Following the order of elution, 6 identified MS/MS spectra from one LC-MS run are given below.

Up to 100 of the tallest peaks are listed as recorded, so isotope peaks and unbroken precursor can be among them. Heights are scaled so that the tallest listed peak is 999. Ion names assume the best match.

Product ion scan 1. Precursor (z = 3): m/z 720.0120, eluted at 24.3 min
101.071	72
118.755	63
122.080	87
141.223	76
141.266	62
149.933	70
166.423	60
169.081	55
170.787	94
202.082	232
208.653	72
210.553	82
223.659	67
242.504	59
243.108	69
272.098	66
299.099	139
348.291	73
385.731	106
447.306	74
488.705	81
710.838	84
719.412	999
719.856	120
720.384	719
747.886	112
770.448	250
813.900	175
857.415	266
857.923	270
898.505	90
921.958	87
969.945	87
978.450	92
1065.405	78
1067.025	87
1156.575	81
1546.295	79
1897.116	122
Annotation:
ion	m/z
y(7)	770.448
y(7)++	385.731
y(8)	898.505
y(10)	1156.575
y(14)++	813.900
y(15)++	857.415
y(17)++	978.450
b(2)	202.082
y(13)-NH3++	747.886
y(17)-NH3++	969.945
b(3)-NH3	299.099
NQ internal	243.108
imm(Q)	101.071
y(15)++ 13C	857.923
Best candidate: SNNQSDQQVEEQPSRPVSK selected as M+1
Probability: 90%
Intensity explained: 37%

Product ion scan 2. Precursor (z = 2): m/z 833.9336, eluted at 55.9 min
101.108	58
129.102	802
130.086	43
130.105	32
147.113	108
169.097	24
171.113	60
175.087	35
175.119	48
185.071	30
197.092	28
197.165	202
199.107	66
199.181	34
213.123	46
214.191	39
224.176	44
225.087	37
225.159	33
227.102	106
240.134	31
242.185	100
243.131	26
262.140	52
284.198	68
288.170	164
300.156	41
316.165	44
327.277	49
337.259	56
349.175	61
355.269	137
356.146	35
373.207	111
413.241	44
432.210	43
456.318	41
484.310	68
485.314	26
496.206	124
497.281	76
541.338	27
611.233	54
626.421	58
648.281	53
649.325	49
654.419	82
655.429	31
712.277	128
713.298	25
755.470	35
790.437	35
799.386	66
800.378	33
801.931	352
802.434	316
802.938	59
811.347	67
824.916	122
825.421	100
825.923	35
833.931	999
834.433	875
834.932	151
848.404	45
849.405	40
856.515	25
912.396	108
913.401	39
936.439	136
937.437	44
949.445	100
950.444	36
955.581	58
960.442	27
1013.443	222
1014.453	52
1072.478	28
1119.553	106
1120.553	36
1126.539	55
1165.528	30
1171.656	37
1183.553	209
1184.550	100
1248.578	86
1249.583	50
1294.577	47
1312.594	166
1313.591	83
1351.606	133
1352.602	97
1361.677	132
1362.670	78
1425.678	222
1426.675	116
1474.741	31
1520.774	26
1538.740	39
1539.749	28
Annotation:
ion	m/z
y(1)	147.113
y(2)	262.140
y(3)	349.175
y(4)	496.206
y(5)	611.233
y(6)	712.277
y(7)	811.347
y(8)	912.396
y(9)	1013.443
y(10)	1126.539
y(11)	1183.553
y(12)	1312.594
y(13)	1425.678
y(14)	1538.740
b(2)	242.185
b(3)	355.269
b(4)	484.310
b(5)	541.338
b(6)	654.419
b(7)	755.470
b(8)	856.515
b(9)	955.581
b(11)	1171.656
y(1)-H2O	129.102
y(1)-NH3	130.086
y(4)-CH4SO	432.210
y(8)-CH4SO	848.404
y(9)-CH4SO	949.445
y(11)-CH4SO	1119.553
y(11)-H2O	1165.528
y(12)-H2O	1294.577
y(12)-NH3++	648.281
y(13)-CH4SO	1361.677
b(2)-H2O	224.176
b(2)-NH3	225.159
b(3)-H2O	337.259
a(1)	101.108
a(2)	214.191
a(3)	327.277
a(4)	456.318
a(6)	626.421
precursor-CH4SO++	801.931
precursor-H2O++	824.916
precursor++	833.931
GL internal	171.113
IE internal	243.131
IEG internal	300.156
GLTT internal	373.207
IIEG internal	413.241
y(1)-H2O 13C	130.105
b(4) 13C	485.314
precursor-CH4SO++ 13C	802.434
precursor-CH4SO++ 13C2	802.938
precursor-H2O++ 13C	825.421
precursor-H2O++ 13C2	825.923
precursor++ 13C	834.433
precursor++ 13C2	834.932
y(8)-CH4SO 13C	849.405
y(8) 13C	913.401
y(9)-CH4SO 13C	950.444
y(9) 13C	1014.453
y(11)-CH4SO 13C	1120.553
y(11) 13C	1184.550
y(12) 13C	1313.591
y(13)-CH4SO 13C	1362.670
y(13) 13C	1426.675
y(14) 13C	1539.749
Best candidate: KIIEGLTTVTDM[Oxidation]SDK
Probability: 99%
Intensity explained: 80%
Termini: one end was not made by the enzyme

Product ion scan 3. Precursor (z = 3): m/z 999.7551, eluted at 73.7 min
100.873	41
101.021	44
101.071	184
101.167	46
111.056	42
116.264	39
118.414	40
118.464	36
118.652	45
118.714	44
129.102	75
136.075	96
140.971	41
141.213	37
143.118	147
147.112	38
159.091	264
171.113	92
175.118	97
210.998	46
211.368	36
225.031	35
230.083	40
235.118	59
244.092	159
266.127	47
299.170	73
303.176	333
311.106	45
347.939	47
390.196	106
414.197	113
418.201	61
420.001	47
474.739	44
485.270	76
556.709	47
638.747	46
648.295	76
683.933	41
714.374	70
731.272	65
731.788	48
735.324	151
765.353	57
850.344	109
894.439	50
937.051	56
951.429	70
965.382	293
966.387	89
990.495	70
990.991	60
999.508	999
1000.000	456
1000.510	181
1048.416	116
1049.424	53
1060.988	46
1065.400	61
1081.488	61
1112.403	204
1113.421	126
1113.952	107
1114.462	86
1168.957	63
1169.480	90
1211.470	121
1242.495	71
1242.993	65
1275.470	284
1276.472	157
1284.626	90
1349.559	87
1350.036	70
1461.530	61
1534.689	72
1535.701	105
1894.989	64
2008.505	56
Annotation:
ion	m/z
y(1)	175.118
y(2)	303.176
y(3)	418.201
y(5)	648.295
y(6)	735.324
y(7)	850.344
y(8)	965.382
y(9)	1112.403
y(9)++	556.709
y(10)	1275.470
y(11)	1461.530
y(11)++	731.272
y(21)++	1242.495
y(23)++	1349.559
b(2)	171.113
b(3)	299.170
b(4)	414.197
b(15)	1535.701
y(9)-CH4SO	1048.416
y(10)-CH4SO	1211.470
y(20)-H2O++	1168.957
y(20)-NH3++	1169.480
a(2)	143.118
PH internal	235.118
QD internal	244.092
YM[Oxidation] internal	311.106
imm(Q)	101.071
imm(Y)	136.075
imm(W)	159.091
y(8) 13C	966.387
y(9)-CH4SO 13C	1049.424
y(21)++ 13C	1242.993
y(10) 13C	1276.472
Best candidate: GLQDVEQ[Deamidated]PHSSGVEAWYM[Oxidation]DDSTEDQR selected as M+1
Probability: 90%
Intensity explained: 49%

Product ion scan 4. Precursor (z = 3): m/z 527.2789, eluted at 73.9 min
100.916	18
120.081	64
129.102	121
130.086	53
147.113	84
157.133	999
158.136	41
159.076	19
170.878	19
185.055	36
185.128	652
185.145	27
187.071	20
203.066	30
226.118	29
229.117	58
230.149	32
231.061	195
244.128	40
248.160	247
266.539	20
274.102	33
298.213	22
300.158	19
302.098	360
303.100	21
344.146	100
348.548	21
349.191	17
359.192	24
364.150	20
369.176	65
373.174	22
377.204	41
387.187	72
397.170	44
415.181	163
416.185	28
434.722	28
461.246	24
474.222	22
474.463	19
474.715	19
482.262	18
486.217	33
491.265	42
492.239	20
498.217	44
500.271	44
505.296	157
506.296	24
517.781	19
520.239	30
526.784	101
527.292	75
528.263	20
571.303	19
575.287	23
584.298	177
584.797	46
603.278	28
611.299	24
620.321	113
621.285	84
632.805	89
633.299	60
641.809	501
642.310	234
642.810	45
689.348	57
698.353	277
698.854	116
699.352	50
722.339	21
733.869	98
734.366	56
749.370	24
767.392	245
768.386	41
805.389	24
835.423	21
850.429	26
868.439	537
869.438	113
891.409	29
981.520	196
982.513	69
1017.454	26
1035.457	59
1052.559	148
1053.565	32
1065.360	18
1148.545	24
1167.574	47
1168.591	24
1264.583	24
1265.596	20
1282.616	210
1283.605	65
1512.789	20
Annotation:
ion	m/z
y(1)	147.113
y(2)	248.160
y(3)	377.204
y(4)	505.296
y(5)	620.321
y(6)	767.392
y(7)	868.439
y(7)++	434.722
y(8)	981.520
y(8)++	491.265
y(9)	1052.559
y(10)++	584.298
y(11)	1282.616
y(11)++	641.809
y(12)++	698.353
y(13)++	733.869
b(2)	185.128
b(3)	298.213
y(1)-H2O	129.102
y(1)-NH3	130.086
y(2)-H2O	230.149
y(3)-H2O	359.192
y(7)-H2O	850.429
y(8)-H2O++	482.262
y(9)-H2O++	517.781
y(10)-H2O++	575.287
y(11)-H2O++	632.805
y(11)-NH3++	633.299
y(12)-H2O++	689.348
a(2)	157.133
DA-CO internal	159.076
DA internal	187.071
N[Deamidated]D-CO internal	203.066
LN[Deamidated] internal	229.117
N[Deamidated]D internal	231.061
DK internal	244.128
N[Deamidated]DA internal	302.098
LN[Deamidated]D internal	344.146
TFD internal	364.150
ALN[Deamidated]D internal	415.181
FDKE internal	520.239
imm(F)	120.081
a(2) 13C	158.136
N[Deamidated]DA internal 13C	303.100
ALN[Deamidated]D internal 13C	416.185
y(4) 13C	506.296
y(10)++ 13C	584.797
y(11)++ 13C	642.310
y(11)++ 13C2	642.810
y(12)++ 13C	698.854
y(12)++ 13C2	699.352
y(13)++ 13C	734.366
y(7) 13C	869.438
y(9) 13C	1053.565
Best candidate: LALN[Deamidated]DALTFDKETK
Probability: 99%
Intensity explained: 82%

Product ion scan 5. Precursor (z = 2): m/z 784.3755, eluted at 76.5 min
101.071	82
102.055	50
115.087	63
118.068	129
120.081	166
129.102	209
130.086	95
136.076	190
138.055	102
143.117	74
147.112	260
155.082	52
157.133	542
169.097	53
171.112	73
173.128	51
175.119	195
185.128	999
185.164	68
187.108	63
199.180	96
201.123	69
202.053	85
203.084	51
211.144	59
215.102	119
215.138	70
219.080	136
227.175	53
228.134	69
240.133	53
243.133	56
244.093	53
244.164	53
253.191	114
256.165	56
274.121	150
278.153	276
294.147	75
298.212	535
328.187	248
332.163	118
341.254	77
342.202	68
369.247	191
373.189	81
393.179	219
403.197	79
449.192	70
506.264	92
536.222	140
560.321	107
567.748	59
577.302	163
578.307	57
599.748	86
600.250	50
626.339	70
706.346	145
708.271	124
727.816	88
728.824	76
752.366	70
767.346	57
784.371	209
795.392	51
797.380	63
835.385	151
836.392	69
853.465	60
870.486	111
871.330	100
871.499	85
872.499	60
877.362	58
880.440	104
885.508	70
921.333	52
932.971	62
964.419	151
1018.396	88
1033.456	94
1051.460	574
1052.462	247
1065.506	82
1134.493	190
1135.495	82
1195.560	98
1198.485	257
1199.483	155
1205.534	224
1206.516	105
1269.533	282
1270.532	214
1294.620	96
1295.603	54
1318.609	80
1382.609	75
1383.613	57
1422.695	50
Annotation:
ion	m/z
y(1)	147.112
y(2)	278.153
y(3)	393.179
y(4)	506.264
y(5)	577.302
y(6)	706.346
y(7)	835.385
y(8)	964.419
y(9)	1051.460
y(10)	1198.485
y(10)++	599.748
y(11)	1269.533
y(12)	1382.609
b(2)	185.128
b(3)	298.212
b(4)	369.247
y(1)-H2O	129.102
y(1)-NH3	130.086
y(9)-H2O	1033.456
y(10)-CH4SO	1134.493
y(10)-CH4SO++	567.748
y(11)-CH4SO	1205.534
y(12)-CH4SO	1318.609
a(2)	157.133
a(4)	341.254
LL-CO internal	199.180
AM[Oxidation] internal	219.080
LL internal	227.175
LAM[Oxidation] internal	332.163
imm(E)	102.055
y(5) 13C	578.307
y(10)++ 13C	600.250
y(7) 13C	836.392
y(9) 13C	1052.462
y(10)-CH4SO 13C	1135.495
y(10) 13C	1199.483
y(11) 13C	1270.532
y(12) 13C	1383.613
Best candidate: ALLAM[Oxidation]SEEEALDMK selected as M+1
Probability: 99%
Intensity explained: 58%

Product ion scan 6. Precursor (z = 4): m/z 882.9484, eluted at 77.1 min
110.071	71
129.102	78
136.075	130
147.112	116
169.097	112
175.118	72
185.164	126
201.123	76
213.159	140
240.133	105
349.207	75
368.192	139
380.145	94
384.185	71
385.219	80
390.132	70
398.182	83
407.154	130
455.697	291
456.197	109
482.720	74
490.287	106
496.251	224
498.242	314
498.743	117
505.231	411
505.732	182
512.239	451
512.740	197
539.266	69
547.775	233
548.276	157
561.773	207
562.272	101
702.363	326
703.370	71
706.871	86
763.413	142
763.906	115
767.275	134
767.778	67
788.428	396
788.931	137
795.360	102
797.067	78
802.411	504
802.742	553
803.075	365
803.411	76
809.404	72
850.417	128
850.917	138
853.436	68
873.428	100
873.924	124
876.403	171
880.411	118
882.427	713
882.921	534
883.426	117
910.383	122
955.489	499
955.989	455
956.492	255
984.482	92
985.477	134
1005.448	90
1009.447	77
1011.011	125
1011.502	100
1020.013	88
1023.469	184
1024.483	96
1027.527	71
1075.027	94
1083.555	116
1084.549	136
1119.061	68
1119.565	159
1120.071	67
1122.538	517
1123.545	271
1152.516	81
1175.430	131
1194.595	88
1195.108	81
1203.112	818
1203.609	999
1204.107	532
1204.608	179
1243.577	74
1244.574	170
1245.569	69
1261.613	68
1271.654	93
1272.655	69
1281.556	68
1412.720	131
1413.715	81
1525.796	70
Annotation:
ion	m/z
y(1)	147.112
y(4)	490.287
y(6)	702.363
y(12)	1412.720
y(12)++	706.871
y(13)	1525.796
y(13)++	763.413
y(17)++	955.489
y(19)++	1083.555
y(20)++	1119.061
y(22)++	1203.112
y(22)+++	802.411
b(7)	795.360
b(7)++	398.182
b(8)	910.383
b(8)++	455.697
b(9)	1023.469
b(9)++	512.239
b(10)	1122.538
b(10)++	561.773
b(15)++	809.404
b(30)+++	1084.549
y(1)-H2O	129.102
y(18)-NH3++	1011.011
y(19)-NH3++	1075.027
y(22)-NH3++	1194.595
b(9)-H2O	1005.448
PA internal	169.097
IV-CO internal	185.164
IV internal	213.159
PAA internal	240.133
PAAQ internal	368.192
PAAQQ internal	496.251
imm(H)	110.071
b(8)++ 13C	456.197
b(9)++ 13C	512.740
b(10)++ 13C	562.272
y(6) 13C	703.370
y(22)+++ 13C	802.742
y(22)+++ 13C2	803.075
y(22)+++ 13C3	803.411
y(17)++ 13C	955.989
y(17)++ 13C2	956.492
y(20)++ 13C	1119.565
y(20)++ 13C2	1120.071
b(10) 13C	1123.545
y(22)-NH3++ 13C	1195.108
y(22)++ 13C	1203.609
y(22)++ 13C2	1204.107
y(22)++ 13C3	1204.608
y(12) 13C	1413.715
Best candidate: HDEKDAVDIVPAAQQPTADLPQDKEIPDTLEK selected as M+2
Probability: 99%
Intensity explained: 61%

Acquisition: Organism: Marchantia polymorpha. Experimental condition: run type: fraction series; material: thallus with rhizoids; pooled conditions: Tak-1, Tak-2, Mpfer-1, Mpmri-1; extract: strong cation exchange fractionation; fraction: SCX fraction 6. Protease for the digest: trypsin. Instrument: Q Exactive Plus, HCD.